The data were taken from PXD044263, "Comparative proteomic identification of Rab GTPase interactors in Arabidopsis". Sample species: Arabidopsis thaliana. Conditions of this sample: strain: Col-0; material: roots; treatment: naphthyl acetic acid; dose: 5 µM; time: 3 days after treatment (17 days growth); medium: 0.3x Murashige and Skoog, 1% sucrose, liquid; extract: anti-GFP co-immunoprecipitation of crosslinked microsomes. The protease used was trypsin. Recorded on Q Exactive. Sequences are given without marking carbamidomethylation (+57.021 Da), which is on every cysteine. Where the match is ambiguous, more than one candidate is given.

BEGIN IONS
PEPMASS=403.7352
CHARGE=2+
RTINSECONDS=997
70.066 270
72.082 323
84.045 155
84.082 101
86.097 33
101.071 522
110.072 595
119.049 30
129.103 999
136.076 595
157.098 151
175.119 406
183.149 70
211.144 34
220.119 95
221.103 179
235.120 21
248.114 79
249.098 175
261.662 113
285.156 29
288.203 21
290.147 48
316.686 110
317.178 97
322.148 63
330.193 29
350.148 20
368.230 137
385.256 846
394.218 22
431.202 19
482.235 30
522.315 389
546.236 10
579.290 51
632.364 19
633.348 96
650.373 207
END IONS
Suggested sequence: GVQHPIR
Confidence: 0.99
Calculated mass: 805.4559 Da
Error: -0.0 ppm
Bonds covered: 5 of 6
Measured neutral mass: 805.456 Da
Residues whose order the peaks leave open: G1-V2
Marked peaks:
  70.066 imm. P
  72.082 imm. V
  84.045 imm. Q-NH3
  86.097 imm. L/I
  101.071 imm. Q
  110.072 imm. H
  129.103 a2
  157.098 b2
  175.119 y1
  183.149 PI-CO internal
  211.144 PI internal
  235.120 HP internal
  261.662 y4^2+
  285.156 b3
  288.203 y2
  317.178 y5-NH3^2+
  368.230 y3-NH3
  385.256 y3
  522.315 y4
  633.348 y5-NH3
  650.373 y5